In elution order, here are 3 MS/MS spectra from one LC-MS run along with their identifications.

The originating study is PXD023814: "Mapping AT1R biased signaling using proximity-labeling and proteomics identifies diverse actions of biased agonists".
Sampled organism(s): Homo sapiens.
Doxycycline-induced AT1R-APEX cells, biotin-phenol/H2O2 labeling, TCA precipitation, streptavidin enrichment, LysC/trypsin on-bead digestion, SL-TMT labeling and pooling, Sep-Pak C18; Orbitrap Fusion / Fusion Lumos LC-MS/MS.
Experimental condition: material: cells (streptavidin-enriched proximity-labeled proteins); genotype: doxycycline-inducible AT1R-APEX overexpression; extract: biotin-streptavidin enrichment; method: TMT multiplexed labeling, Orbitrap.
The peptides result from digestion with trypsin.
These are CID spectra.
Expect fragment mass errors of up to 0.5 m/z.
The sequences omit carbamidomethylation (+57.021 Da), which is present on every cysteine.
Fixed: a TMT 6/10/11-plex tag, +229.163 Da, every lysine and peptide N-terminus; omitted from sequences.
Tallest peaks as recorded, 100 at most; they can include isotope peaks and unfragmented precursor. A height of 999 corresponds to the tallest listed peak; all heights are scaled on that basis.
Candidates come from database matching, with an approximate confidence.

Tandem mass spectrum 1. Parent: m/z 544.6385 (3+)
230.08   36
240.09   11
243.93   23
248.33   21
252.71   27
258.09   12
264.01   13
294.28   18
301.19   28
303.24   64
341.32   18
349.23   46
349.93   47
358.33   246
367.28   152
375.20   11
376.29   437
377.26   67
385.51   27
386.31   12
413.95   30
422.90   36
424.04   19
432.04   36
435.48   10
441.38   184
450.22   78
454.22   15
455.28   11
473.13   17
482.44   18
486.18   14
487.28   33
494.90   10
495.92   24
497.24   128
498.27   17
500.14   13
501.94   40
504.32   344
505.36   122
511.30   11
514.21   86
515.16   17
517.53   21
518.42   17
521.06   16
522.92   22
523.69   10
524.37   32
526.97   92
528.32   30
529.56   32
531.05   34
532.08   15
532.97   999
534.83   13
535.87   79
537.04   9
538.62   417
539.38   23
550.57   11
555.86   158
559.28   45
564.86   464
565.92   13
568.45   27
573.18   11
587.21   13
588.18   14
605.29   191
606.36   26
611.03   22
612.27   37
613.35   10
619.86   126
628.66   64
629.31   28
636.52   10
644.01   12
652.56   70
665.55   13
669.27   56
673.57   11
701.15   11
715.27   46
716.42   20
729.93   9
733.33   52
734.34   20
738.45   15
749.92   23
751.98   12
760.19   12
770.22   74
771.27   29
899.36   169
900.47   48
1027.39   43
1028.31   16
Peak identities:
- 376.29: y1 +K
- 504.32: y2 +Q
- 605.29: y3 +T
- 733.33: y4 +Q
- 367.28: y4^2+
- 568.45: y8^2+
- 301.19: b1 +A
- 497.24: b3 +PV
- 612.27: b4 +N(deam)
- 669.27: b5 +G
- 899.36: b7 +TE
- 450.22: b7^2+
- 1027.39: b8 +Q
- 514.21: b8^2+
- 564.86: b9^2+ +T
- 441.38: b7-18^2+
- 555.86: b9-18^2+
- 619.86: b10-18^2+
- 538.62: p-18^3+
- 377.26: y1 isotope
- 498.27: b3 isotope
- 505.36: y2 isotope
- 606.36: y3 isotope
- 613.35: b4 isotope
- 734.34: y4 isotope
- 900.47: b7 isotope
- 1028.31: b8 isotope
Peptide: APVN(deam)GTEQTQK - probable, 95%
Precursor mass error: +0.3 ppm
Protein: Tight junction protein 1 (TJP1, Q07157)

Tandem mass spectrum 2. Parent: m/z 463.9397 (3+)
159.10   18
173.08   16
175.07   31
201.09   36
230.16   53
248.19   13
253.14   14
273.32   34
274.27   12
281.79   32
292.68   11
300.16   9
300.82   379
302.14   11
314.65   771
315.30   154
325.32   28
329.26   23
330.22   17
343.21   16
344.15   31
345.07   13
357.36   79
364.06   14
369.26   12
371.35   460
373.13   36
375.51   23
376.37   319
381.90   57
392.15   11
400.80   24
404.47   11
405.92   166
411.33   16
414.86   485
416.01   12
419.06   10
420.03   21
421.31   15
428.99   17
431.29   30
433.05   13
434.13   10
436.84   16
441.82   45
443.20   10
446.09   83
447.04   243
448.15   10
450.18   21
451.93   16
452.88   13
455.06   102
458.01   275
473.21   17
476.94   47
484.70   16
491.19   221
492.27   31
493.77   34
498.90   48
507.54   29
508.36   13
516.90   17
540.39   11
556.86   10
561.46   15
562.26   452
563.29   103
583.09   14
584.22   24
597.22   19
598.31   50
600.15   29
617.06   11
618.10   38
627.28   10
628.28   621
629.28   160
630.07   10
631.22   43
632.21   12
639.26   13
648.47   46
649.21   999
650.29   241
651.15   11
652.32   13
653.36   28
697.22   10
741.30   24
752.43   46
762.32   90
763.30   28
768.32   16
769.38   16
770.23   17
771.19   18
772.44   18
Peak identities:
- 376.37: y1 +K
- 562.26: y2 +W
- 649.21: y3 +S
- 762.32: y4 +I
- 381.90: y4^2+
- 450.18: y5^2+ +H
- 300.82: y5^3+
- 344.15: b1 +N
- 491.19: b2 +F
- 628.28: b3 +H
- 314.65: b3^2+
- 741.30: b4 +I
- 371.35: b4^2+
- 414.86: b5^2+ +S
- 405.92: b5-18^2+
- 458.01: p-18^3+
- 492.27: b2 isotope
- 563.29: y2 isotope
- 629.28: b3 isotope
- 650.29: y3 isotope
- 763.30: y4 isotope
Peptide: NFHISWK - confident, 99%
Precursor mass error: +0.2 ppm

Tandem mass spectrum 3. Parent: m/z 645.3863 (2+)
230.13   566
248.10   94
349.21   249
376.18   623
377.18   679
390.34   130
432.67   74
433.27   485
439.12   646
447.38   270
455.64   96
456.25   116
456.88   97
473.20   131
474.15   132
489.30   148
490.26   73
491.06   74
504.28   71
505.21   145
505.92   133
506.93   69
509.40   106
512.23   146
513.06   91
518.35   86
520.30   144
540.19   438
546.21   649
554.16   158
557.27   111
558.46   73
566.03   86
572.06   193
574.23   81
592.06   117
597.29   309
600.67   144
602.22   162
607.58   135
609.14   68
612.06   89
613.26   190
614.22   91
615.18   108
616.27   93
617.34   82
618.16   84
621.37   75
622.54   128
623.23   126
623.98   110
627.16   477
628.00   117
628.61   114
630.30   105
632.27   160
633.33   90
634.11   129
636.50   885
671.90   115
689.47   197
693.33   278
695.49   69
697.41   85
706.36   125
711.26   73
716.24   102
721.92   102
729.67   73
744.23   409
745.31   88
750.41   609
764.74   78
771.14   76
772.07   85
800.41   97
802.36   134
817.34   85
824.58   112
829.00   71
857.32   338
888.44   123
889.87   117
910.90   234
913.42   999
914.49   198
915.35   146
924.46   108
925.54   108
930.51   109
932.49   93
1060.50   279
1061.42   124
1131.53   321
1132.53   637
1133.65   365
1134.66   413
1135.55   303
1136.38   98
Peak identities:
- 376.18: y1 +K
- 433.27: y2 +G
- 546.21: y3 +L
- 693.33: y4 +F
- 750.41: y5 +G
- 913.42: y6 +Y
- 377.18: b1 +F
- 540.19: b2 +Y
- 597.29: b3 +G
- 744.23: b4 +F
- 857.32: b5 +L
- 349.21: a1
- 512.23: a2
- 636.50: p-18^2+
- 745.31: b4 isotope
Peptide: FYGFLGK - confident, 99%
Precursor mass error: -0.4 ppm
Protein: Type-1 angiotensin II receptor (AGTR1, P30556)